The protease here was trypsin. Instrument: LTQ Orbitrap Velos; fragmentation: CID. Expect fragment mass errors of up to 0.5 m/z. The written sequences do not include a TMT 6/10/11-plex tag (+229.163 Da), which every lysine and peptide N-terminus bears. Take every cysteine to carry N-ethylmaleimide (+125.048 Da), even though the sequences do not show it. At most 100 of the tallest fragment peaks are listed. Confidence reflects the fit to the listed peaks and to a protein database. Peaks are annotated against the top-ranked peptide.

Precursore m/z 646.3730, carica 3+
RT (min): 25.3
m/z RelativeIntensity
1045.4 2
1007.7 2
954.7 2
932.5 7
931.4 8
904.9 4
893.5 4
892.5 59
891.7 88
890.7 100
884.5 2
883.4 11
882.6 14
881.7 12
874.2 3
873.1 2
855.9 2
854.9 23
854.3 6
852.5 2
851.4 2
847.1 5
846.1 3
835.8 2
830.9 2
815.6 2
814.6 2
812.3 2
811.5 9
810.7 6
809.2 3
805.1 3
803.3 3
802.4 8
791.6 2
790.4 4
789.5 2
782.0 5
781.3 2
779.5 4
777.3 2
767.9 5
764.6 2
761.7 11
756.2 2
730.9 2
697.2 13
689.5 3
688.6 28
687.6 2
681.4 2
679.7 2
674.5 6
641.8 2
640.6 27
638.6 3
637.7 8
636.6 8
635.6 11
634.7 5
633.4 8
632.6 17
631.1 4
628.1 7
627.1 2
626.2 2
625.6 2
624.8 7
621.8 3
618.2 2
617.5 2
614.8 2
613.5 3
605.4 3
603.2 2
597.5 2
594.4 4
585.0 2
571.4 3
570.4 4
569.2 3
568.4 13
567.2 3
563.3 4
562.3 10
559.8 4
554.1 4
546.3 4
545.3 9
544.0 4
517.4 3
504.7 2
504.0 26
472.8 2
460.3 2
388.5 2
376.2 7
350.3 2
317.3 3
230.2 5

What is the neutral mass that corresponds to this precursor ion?
The expression (m/z − 1.00728) × 3 evaluates to 1936.097 Da.

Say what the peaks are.
376.2 y1+
562.3 y2+
504.0 y4++
568.4 y5++
697.2 y7++
761.7 y8++
317.3 b1+
545.3 b3+
802.4 b5+
931.4 b6+
688.6 b8++
517.4 a3+
640.6 prec-H2O+++
546.3 b3+ isotope
563.3 y2+ isotope
803.3 b5+ isotope

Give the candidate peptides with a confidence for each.
SVEQEESKWK (prob. 99%)

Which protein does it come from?
Kinectin (Ktn1, Q61595), residues 1132 to 1141; the same sequence is also encoded elsewhere (other genes: 1).

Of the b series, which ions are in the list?
b1, b3, b5, b6 and b8.